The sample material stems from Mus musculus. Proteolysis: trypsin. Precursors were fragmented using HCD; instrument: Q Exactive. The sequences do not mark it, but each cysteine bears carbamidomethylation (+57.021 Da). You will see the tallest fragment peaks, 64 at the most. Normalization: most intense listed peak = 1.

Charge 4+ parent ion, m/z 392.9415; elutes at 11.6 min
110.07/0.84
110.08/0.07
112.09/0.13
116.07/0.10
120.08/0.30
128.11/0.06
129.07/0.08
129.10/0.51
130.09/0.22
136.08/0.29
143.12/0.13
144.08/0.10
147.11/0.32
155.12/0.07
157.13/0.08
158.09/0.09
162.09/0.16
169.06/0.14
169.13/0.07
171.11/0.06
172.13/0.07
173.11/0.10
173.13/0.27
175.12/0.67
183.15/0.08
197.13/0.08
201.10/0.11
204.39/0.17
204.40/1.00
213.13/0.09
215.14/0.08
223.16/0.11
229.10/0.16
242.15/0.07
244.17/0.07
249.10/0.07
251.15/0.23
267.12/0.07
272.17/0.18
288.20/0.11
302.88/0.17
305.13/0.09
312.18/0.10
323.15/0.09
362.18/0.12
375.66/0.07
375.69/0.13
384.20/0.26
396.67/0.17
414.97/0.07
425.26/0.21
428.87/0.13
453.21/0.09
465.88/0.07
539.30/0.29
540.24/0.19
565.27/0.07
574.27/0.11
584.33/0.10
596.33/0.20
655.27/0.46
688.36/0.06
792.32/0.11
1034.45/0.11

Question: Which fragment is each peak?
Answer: {"175.12": "y1", "453.21": "y3", "540.24": "y4", "655.27": "y5", "792.32": "y6", "396.67": "y6^2+", "1034.45": "y8", "574.27": "y9^2+", "428.87": "y10^3+", "158.09": "y1-NH3", "129.10": "a2", "323.15": "internal-GQH", "110.07": "immonium H", "112.09": "immonium R-NH3", "136.08": "immonium Y"}

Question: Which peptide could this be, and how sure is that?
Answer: VGQHLQ[Deamidated]LHDSYDR
Probability: 0.95

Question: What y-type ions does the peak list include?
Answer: y1, y3, y4, y5, y6, y8, y9 and y10.

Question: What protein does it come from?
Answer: Myosin-binding protein C, cardiac-type (Mybpc3, O70468), residues 201 to 213.